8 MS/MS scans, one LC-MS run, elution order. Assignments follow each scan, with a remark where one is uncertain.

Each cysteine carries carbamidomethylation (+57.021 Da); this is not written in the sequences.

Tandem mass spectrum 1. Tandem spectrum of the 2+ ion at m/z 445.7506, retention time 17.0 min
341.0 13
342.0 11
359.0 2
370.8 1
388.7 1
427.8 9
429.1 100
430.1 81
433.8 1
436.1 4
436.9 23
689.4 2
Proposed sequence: GGSSTVAIAK
Estimated confidence: about even
Competing matches: none
Peaks accounted for: precursor-H2O++ = 436.9 | y7 = 689.4

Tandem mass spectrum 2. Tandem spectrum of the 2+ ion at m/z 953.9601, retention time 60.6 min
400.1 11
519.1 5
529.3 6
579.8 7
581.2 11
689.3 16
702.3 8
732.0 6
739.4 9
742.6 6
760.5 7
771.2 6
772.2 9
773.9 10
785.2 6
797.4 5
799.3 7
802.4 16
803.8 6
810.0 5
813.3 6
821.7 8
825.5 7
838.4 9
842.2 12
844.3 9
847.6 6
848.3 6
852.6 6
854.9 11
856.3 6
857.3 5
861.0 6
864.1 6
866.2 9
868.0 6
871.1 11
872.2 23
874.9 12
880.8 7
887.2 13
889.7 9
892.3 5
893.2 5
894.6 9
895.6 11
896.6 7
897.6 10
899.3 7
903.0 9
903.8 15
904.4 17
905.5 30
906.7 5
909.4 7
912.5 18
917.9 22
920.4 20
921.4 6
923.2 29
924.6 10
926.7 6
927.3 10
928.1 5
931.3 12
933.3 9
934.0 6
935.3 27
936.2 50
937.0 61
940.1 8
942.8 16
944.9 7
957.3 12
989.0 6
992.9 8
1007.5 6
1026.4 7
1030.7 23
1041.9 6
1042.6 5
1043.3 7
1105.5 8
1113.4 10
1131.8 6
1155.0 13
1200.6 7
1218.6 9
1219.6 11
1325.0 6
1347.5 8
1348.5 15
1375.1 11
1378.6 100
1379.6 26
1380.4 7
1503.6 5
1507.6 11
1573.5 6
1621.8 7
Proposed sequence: SAQLEPSGSTFLGLDDNR
Estimated confidence: highly likely
Competing matches: none
Theoretical neutral mass: 1905.9068 Da
Order not fixed by the main ion series: S1-A2, Q3-L4, P6-F11, G13-L14, D16-R18
Peaks accounted for: b4 = 400.1 | y4 = 519.1 | b5 = 529.3 | y6 = 689.3 | y7 = 802.4 | y16++ = 874.9 | precursor-H2O++ = 944.9 | b11 = 1105.5 | b12-H2O = 1200.6 | b12 = 1218.6 | y13 = 1378.6 | y13 M+1 = 1379.6 | b15 = 1503.6 | y14 = 1507.6

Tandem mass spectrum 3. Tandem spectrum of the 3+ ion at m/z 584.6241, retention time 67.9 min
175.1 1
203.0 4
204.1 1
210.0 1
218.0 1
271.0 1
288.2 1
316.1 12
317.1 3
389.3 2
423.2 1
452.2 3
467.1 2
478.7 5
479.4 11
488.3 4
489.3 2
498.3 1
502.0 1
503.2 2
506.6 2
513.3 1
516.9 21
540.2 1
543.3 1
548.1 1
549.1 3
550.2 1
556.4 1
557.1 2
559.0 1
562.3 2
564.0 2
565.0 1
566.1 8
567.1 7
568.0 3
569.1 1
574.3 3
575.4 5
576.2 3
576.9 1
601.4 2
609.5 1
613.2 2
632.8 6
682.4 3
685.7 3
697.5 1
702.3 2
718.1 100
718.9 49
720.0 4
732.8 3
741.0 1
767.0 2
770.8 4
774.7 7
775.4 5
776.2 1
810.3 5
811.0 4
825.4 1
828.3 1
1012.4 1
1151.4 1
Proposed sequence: AAEACEEFSGVLVTLR
Estimated confidence: highly likely
Competing matches: none
Theoretical neutral mass: 1750.8560 Da
Order not fixed by the main ion series: A1-V11, L15-R16
Peaks accounted for: y3 = 389.3 | y4 = 488.3 | y4 M+1 = 489.3 | y5 = 601.4 | b12++ = 632.8 | b14++ = 732.8

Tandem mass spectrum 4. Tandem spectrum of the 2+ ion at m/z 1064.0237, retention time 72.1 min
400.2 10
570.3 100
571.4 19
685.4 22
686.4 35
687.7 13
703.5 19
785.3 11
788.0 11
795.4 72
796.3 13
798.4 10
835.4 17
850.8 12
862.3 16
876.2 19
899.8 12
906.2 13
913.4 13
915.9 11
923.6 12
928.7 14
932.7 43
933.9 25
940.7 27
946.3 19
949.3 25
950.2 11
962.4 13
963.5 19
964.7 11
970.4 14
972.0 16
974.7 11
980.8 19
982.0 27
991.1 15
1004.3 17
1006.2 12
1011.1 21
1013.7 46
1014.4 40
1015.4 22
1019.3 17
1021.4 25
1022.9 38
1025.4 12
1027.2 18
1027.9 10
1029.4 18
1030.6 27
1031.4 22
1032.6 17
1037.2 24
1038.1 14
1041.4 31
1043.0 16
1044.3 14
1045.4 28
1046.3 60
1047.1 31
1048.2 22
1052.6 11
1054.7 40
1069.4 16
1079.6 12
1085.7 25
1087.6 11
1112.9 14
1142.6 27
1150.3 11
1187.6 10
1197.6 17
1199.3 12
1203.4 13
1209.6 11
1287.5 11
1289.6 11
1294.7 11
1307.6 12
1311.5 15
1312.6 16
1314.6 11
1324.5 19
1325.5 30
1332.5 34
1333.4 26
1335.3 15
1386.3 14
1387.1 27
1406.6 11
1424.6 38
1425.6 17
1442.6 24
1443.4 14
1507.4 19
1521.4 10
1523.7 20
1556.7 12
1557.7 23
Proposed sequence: ETPLYVINEGSEPQFFTR
Estimated confidence: almost certain
Competing matches: none
Theoretical neutral mass: 2126.0320 Da
Order not fixed by the main ion series: E1-Y5, E9-S11, P13-Q14, F15-R18
Peaks accounted for: y4 = 570.3 | y4 M+1 = 571.4 | b6-H2O = 685.4 | b6 = 703.5 | y6 = 795.4 | y6 M+1 = 796.3 | b7-H2O = 798.4 | b8-NH3 = 913.4 | b9-H2O = 1041.4 | precursor-H2O++ = 1054.7 | y10 = 1197.6 | b11 = 1203.4 | y11 = 1311.5 | y11 M+1 = 1312.6 | b12-H2O = 1314.6 | b12 = 1332.5 | b12 M+1 = 1333.4 | y12 = 1424.6 | y12 M+1 = 1425.6 | y13 = 1523.7 | b14 = 1557.7

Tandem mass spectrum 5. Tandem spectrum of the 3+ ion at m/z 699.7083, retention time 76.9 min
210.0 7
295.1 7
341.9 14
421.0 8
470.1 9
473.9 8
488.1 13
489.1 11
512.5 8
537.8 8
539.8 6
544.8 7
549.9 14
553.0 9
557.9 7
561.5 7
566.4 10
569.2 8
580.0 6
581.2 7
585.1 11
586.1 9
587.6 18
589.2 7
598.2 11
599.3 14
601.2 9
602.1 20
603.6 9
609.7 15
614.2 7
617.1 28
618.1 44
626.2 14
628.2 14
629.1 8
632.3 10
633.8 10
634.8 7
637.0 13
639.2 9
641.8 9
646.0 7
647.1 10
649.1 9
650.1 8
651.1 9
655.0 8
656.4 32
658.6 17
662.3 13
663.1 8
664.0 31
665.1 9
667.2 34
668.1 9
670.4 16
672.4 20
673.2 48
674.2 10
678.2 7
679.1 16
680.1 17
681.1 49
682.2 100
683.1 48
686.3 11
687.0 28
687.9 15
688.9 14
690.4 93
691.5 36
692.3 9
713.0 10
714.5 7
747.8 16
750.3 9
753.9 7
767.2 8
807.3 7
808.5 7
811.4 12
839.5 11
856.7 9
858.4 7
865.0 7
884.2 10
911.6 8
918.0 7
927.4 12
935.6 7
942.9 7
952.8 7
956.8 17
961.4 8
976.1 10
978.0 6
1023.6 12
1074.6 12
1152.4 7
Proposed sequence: IAALSAAVNLVQCLPTNADR
Estimated confidence: highly likely
Competing matches: none
Theoretical neutral mass: 2096.1048 Da
Order not fixed by the main ion series: I1-L4, S5-A7, V8-N9, P15-R20
Peaks accounted for: y8++ = 473.9 | b11++ = 512.5 | y9++ = 537.8 | y10++ = 587.6 | b13++ = 656.4 | y6 = 673.2 | y6 M+1 = 674.2 | b14++ = 713.0 | y13++ = 750.3 | b9 = 811.4 | y16++ = 865.0 | b11 = 1023.6 | y9 = 1074.6

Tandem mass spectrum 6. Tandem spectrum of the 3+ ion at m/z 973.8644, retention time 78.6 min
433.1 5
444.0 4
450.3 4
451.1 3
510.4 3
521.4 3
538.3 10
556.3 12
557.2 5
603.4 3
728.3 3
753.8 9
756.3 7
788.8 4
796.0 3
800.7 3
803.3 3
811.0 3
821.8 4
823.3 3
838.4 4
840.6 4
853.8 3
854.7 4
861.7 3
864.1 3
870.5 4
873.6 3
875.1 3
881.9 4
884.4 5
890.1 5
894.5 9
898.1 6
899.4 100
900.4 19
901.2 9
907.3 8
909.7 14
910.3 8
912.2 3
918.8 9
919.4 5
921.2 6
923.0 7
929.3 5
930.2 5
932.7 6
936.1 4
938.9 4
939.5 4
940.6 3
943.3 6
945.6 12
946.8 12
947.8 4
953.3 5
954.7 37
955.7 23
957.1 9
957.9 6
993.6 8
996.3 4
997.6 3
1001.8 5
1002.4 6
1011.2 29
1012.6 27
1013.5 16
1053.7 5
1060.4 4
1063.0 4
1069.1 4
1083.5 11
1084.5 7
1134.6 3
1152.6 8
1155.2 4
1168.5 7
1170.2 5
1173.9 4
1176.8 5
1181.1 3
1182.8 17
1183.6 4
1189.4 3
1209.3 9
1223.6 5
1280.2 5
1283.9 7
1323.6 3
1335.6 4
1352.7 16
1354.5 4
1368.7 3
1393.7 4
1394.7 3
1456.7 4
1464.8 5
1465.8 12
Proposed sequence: LLESLPQGASGVAGLAGSDLALPAQVASAQK
Estimated confidence: almost certain
Competing matches: none
Theoretical neutral mass: 2918.5713 Da
Order not fixed by the main ion series: L1-L5, P6-G8, A9-V12, G14-L15, G17-L20, P23-Q25, V26-A27, S28-K31
Peaks accounted for: y4 = 433.1 | b5-H2O = 538.3 | b5 = 556.3 | b5 M+1 = 557.2 | y6 = 603.4 | y15++ = 728.3 | b8 = 838.4 | y19++ = 884.4 | y9 = 899.4 | y9 M+1 = 900.4 | b20++ = 918.8 | b21-H2O++ = 945.6 | b21++ = 954.7 | b22++ = 1011.2 | y10 = 1012.6 | y10 M+1 = 1013.5 | y11 = 1083.5 | y11 M+1 = 1084.5 | b12 = 1152.6 | y26++ = 1182.8 | b13 = 1223.6 | b15 = 1393.7 | b15 M+1 = 1394.7 | b16 = 1464.8

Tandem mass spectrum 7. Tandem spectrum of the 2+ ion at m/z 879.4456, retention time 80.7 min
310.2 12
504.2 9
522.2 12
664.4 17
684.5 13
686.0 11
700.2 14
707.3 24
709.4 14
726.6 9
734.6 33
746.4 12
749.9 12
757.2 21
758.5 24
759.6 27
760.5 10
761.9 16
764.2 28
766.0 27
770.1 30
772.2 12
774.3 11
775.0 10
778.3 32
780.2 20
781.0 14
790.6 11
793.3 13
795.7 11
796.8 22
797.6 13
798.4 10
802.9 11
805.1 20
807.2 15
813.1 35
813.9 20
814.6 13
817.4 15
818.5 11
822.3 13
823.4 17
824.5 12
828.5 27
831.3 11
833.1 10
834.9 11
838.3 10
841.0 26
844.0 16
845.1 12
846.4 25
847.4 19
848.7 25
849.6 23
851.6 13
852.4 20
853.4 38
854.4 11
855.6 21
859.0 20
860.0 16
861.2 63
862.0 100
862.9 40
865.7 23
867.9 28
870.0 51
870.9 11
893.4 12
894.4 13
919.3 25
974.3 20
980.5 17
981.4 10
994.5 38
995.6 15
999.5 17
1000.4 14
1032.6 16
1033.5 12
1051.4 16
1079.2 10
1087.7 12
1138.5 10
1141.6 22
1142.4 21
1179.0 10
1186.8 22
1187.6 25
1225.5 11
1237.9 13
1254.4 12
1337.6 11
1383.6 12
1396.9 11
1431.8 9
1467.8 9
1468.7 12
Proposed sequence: GIGFELFTDAGQYAIR
Estimated confidence: almost certain
Competing matches: none
Theoretical neutral mass: 1756.8784 Da
Order not fixed by the main ion series: G1-G3, G11-Q12, Y13-R16
Peaks accounted for: b5 = 504.2 | y4 = 522.2 | y6 = 707.3 | b7-H2O = 746.4 | b7 = 764.2 | y13++ = 766.0 | y7 = 778.3 | precursor-H2O++ = 870.0 | y8 = 893.4 | b9 = 980.5 | b9 M+1 = 981.4 | y9 = 994.5 | y9 M+1 = 995.6 | b10 = 1051.4 | y10 = 1141.6 | y11 = 1254.4 | y12 = 1383.6

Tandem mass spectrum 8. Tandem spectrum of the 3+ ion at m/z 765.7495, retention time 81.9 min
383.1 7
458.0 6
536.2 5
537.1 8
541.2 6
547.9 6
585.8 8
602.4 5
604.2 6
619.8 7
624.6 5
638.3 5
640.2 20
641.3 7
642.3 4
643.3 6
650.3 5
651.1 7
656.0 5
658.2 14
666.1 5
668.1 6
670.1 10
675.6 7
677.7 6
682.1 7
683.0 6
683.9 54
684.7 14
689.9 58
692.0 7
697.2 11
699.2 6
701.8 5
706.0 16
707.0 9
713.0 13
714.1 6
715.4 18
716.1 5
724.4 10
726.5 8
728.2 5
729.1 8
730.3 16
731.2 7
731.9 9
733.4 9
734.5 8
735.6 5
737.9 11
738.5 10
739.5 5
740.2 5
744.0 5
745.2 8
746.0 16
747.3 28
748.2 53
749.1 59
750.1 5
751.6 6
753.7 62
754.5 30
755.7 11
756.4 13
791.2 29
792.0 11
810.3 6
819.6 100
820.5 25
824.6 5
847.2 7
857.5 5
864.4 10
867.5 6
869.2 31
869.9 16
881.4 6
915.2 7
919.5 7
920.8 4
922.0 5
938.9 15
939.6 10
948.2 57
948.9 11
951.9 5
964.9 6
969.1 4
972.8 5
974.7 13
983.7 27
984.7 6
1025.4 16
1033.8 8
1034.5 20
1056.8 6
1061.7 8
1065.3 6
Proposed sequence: DLTAGTVGGIANLVVGHPFDTIK
Estimated confidence: highly likely
Competing matches: none
Theoretical neutral mass: 2294.2270 Da
Order not fixed by the main ion series: D1-L2, G5-T6, G9-I10, A11-K23
Peaks accounted for: b7-H2O = 640.2 | b7-H2O M+1 = 641.3 | b7 = 658.2 | y21+++ = 689.9 | y13++ = 706.0 | b8 = 715.4 | y15++ = 791.2 | y16++ = 819.6 | y17++ = 869.2 | y19++ = 948.2 | y20++ = 983.7 | y21++ = 1034.5

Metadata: Proteins were proteolysed with trypsin. Precursor fragmentation: CID. Low-resolution MS/MS; allow 0.5 m/z on fragment masses.